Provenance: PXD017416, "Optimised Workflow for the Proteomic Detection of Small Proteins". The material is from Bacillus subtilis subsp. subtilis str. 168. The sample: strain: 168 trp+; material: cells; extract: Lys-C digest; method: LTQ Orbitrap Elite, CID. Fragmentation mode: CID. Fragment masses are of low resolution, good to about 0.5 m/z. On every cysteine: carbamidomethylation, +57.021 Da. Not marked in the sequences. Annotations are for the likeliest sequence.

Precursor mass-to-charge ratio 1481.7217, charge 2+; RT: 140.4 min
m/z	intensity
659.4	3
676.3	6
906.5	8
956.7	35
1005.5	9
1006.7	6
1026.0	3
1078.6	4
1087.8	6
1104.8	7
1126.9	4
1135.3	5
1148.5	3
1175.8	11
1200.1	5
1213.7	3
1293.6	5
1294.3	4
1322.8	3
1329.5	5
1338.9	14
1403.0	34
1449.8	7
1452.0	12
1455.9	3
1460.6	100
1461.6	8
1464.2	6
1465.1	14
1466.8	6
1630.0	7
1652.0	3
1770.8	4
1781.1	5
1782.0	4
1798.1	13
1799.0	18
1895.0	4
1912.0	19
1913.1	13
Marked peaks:
* 906.5 = y7+
* 1104.8 = y9+ +VV
* 1175.8 = y10+ +A
* 1338.9 = y11+ +Y
* 1466.8 = y12+ +Q
* 1630.0 = y13+ +Y
* 1798.1 = y15+ +PA
* 1912.0 = y16+ +N
* 956.7 = y16++
* 1078.6 = y18++ +ED
* 1135.3 = y19++ +L
* 1329.5 = y23++
* 1403.0 = y24++ +F
* 1213.7 = b21++
* 1087.8 = y9-NH3+
* 1449.8 = y12-NH3+
* 1781.1 = y15-NH3+
* 1895.0 = y16-NH3+
* 676.3 = b6-H2O+
* 1148.5 = b10-NH3+
* 1770.8 = b15-NH3+
* 1782.0 = y15-NH3+ isotope
* 1799.0 = y15+ isotope
* 1913.1 = y16+ isotope
Best hit: (carb)-DFATSELEDNPAYQYAVVRNVLYNK, 80%
Observed mass: 2961.429 Da